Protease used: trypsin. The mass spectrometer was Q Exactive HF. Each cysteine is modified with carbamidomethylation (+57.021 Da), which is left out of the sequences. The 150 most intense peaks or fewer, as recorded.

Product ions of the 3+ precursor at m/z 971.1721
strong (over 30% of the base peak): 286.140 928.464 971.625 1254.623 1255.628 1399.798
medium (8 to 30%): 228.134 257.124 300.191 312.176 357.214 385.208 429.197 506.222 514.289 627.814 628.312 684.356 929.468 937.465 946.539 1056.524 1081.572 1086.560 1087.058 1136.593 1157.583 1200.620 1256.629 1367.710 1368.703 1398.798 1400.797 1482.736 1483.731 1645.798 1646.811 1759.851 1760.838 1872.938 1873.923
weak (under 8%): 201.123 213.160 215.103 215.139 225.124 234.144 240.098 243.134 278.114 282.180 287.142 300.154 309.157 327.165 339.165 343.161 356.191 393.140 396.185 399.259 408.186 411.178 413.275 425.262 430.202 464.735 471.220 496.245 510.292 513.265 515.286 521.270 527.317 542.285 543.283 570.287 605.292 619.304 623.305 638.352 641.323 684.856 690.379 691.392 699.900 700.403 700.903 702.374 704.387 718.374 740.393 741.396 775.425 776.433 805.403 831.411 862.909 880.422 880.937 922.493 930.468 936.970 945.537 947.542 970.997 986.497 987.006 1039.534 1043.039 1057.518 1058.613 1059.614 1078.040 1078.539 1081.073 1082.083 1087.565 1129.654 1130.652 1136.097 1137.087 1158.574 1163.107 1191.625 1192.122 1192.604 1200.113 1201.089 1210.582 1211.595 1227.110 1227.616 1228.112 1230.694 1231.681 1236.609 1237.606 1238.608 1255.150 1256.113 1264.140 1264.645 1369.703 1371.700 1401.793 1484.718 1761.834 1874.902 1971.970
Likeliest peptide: no reliable match
Measured neutral mass: 2910.494 Da